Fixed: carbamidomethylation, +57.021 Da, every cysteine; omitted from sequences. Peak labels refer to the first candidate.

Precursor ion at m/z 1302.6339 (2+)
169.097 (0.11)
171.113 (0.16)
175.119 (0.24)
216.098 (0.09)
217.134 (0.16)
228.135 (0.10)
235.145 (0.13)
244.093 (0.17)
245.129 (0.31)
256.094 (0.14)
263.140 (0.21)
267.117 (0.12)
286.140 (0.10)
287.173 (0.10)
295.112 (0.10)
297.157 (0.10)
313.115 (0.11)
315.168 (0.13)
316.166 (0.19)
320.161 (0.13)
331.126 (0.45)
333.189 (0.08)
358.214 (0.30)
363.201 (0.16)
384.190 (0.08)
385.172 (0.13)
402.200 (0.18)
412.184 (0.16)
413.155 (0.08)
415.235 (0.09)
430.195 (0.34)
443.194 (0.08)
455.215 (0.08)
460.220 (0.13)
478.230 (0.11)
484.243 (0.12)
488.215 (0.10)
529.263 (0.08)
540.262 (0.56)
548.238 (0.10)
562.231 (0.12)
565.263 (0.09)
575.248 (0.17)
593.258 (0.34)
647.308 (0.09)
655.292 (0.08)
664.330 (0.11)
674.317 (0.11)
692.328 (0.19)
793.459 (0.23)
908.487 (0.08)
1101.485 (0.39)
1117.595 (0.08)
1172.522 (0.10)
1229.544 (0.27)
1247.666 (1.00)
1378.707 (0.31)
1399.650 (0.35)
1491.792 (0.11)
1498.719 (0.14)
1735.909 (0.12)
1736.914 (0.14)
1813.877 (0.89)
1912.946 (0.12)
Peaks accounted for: [(175.119, "y1"), (540.262, "y4"), (655.292, "y5"), (1101.485, "y8"), (1172.522, "y9"), (1229.544, "y10"), (1399.650, "y12"), (1498.719, "y13"), (1813.877, "y16"), (1912.946, "y17"), (331.126, "b4"), (430.195, "b5"), (593.258, "b6"), (692.328, "b7"), (256.094, "b3-H2O"), (313.115, "b4-H2O"), (412.184, "b5-H2O"), (575.248, "b6-H2O"), (674.317, "b7-H2O"), (402.200, "a5"), (565.263, "a6"), (664.330, "a7"), (169.097, "internal PA"), (171.113, "internal GL"), (216.098, "internal SAG"), (228.135, "internal AGV"), (235.145, "internal VY-CO"), (263.140, "internal VY"), (267.117, "internal MY-CO"), (295.112, "internal MY"), (315.168, "internal SAGV"), (316.166, "internal PAF"), (320.161, "internal GVY"), (415.235, "internal VPAF"), (562.231, "internal PYWD")]
Match: DSAGVYVVPAFVGLGAPYWDMYAR
Probability: 99%
Precursor mass error: +0.5 ppm | Cleavages seen: 13 of 23 | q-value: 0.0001 | Species: Fusobacterium nucleatum | Precursor neutral mass: 2603.253 Da | Order not shown by the fragments: D1-G4, P9-F11, G13-L14, P17-W19, M21-A23

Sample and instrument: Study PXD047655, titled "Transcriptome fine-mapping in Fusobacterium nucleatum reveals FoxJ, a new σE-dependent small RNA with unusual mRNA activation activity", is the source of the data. Source species: Fusobacterium nucleatum subsp. nucleatum ATCC 23726. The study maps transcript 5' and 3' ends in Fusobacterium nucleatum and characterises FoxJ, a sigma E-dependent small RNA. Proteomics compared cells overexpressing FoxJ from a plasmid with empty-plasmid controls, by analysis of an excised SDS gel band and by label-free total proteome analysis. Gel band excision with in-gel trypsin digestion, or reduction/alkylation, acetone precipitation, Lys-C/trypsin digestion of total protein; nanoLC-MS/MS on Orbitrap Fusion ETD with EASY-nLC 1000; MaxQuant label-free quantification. The sample: strain: ATCC 23726; material: cells; genome: NZ_CP028109.1. Proteins were proteolysed with trypsin. Tandem mass spectra were obtained on Orbitrap Fusion by means of HCD fragmentation.